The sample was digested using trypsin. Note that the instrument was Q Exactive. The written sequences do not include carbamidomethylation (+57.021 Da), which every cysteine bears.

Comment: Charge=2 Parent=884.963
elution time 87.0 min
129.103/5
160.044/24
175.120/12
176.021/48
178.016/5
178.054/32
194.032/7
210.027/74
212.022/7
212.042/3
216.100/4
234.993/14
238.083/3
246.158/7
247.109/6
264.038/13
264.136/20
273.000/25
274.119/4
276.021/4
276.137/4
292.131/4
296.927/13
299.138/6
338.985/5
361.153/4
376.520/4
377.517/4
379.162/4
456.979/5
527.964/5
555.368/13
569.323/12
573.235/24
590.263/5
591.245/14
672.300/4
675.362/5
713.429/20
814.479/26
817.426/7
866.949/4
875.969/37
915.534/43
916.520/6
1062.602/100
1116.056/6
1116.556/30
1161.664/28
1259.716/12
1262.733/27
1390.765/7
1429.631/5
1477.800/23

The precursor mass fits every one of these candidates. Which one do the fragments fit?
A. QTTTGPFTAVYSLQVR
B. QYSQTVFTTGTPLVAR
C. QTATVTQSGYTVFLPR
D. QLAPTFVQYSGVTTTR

Answer: B

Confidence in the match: high, 99%
Fragment annotation: 175.120 [y1] | 216.100 [int SQ] | 246.158 [y2] | 264.136 [a2] | 274.119 [b2-H2O] | 292.131 [b2] | 361.153 [b3-H2O] | 379.162 [b3] | 555.368 [y5] | 590.263 [b5-H2O] | 591.245 [b5-NH3] | 713.429 [y7] | 814.479 [y8] | 875.969 [prec-H2O++] | 915.534 [y9] | 1062.602 [y10] | 1161.664 [y11] | 1262.733 [y12] | 1390.765 [y13] | 1477.800 [y14]